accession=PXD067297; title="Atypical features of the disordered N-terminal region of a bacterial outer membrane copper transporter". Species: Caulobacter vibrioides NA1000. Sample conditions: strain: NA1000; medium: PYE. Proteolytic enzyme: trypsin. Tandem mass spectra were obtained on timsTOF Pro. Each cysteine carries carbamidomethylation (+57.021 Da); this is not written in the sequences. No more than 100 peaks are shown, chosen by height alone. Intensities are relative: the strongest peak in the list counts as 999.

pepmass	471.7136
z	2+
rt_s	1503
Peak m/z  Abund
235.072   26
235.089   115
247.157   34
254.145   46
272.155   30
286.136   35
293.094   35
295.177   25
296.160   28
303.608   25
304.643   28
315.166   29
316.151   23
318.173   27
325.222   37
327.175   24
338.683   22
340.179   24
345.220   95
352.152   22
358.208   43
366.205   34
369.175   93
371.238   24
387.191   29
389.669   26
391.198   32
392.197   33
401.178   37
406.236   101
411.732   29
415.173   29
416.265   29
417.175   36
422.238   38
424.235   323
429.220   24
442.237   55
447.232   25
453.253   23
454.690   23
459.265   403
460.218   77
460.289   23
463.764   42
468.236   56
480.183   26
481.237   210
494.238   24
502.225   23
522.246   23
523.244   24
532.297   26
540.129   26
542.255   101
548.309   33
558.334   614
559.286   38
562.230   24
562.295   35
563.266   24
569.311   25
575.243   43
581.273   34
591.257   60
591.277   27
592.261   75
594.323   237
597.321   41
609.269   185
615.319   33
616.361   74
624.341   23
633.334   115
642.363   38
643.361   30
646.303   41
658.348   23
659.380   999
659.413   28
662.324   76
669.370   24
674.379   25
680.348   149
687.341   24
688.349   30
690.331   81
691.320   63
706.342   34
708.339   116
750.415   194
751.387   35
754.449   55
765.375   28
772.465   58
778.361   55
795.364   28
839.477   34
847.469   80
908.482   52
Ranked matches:
* KFDMSVSE	0.60
Assigned peaks: 235.09 y2 | 316.15 y3-H2O | 389.67 b7-NH3(2+) | 391.20 b3 | 522.25 b4 | 581.27 a5 | 591.26 b5-H2O | 609.27 b5 | 680.35 a6 | 690.33 b6-H2O | 691.32 b6-NH3 | 708.34 b6 | 795.36 b7